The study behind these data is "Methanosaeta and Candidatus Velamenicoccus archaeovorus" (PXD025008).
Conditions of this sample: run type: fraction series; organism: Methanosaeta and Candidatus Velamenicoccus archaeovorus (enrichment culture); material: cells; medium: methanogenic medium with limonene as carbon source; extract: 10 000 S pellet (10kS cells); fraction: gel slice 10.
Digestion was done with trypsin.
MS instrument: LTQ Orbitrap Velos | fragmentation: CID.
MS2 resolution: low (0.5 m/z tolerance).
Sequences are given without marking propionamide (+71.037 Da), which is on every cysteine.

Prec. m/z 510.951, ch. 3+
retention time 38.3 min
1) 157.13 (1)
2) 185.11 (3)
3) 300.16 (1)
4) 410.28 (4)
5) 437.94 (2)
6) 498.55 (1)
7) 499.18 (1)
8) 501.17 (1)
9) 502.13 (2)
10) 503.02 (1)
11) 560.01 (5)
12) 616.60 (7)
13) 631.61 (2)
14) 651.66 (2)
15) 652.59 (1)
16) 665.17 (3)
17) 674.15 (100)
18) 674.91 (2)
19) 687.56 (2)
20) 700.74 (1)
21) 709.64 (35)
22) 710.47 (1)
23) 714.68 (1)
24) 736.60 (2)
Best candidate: LADLNTTDLEVAKK
Estimated confidence: good, 90%
Mods: none | Elemental formula: C66H115N17O24 | Calculated monoisotopic mass: 1529.8301 Da | Explained intensity: 82% | Bond coverage: 4 of 13 | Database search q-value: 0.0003
Fragment ions: 185.11 b2, 560.01 y10++, 616.60 y11++, 674.15 y12++, 709.64 y13++